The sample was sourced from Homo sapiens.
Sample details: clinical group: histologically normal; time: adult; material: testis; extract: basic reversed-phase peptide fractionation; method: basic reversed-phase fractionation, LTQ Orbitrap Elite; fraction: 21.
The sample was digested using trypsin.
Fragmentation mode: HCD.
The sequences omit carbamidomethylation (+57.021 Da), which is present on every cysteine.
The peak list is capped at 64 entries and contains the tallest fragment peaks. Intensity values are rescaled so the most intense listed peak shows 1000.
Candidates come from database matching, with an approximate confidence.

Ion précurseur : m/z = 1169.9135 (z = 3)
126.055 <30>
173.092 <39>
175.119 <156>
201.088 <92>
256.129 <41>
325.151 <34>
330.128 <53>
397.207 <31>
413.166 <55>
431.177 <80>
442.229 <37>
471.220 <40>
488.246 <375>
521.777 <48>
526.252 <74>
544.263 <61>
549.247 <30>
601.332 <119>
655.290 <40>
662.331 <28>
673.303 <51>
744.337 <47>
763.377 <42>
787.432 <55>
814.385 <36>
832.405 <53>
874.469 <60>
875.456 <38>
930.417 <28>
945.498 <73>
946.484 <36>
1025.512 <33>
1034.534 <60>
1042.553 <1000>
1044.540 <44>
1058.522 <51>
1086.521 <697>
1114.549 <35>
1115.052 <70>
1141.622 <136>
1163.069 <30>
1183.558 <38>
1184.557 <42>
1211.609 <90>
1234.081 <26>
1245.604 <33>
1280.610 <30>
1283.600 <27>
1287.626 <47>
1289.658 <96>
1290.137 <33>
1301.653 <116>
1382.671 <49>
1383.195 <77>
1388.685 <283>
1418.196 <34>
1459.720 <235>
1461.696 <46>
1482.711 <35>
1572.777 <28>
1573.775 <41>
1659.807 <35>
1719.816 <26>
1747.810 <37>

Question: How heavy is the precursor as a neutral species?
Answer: The value is 3506.719 Da, the product of (m/z − 1.00728) and 3.

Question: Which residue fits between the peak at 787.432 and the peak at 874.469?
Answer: The step is 87.037; serine (S) has residue mass 87.032 and matches it.

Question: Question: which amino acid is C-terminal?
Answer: Arginine, R.

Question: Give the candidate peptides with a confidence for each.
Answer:
- AEETLEAWRPPPPCLTSLASCVPASSVLPTDR | near certain, 99%

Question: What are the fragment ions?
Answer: 173.09: a2; 175.12: y1; 201.09: b2; 256.13: int PAS; 330.13: b3; 413.17: b4-H2O; 431.18: b4; 442.23: int PASSV; 471.22: y4-NH3; 488.25: y4; 521.78: y10++; 526.25: b5-H2O; 544.26: b5; 549.25: int PPPPC; 601.33: y5; 655.29: b6-H2O; 662.33: int PPPPCL; 673.30: b6; 744.34: b7; 787.43: y7; 874.47: y8; 930.42: b8; 945.50: y9; 1025.51: y10-NH3; 1042.55: y10; 1058.52: a9; 1086.52: b9; 1114.55: y21++; 1115.05: y21++ iso1; 1141.62: y11; 1163.07: y22++; 1183.56: b10; 1184.56: b10 iso1; 1211.61: y23++; 1280.61: b11; 1289.66: y24++; 1301.65: y12; 1388.69: y13; 1418.20: y26++; 1459.72: y14; 1482.71: y27++; 1572.78: y15; 1573.78: y15 iso1; 1659.81: y16

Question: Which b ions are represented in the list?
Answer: b2, b3, b4, b5, b6, b7, b8, b9, b10 and b11.

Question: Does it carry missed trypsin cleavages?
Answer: Missed sites: 0.

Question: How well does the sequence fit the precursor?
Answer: Theory gives m/z 1169.9131; the error is then +0.4 ppm.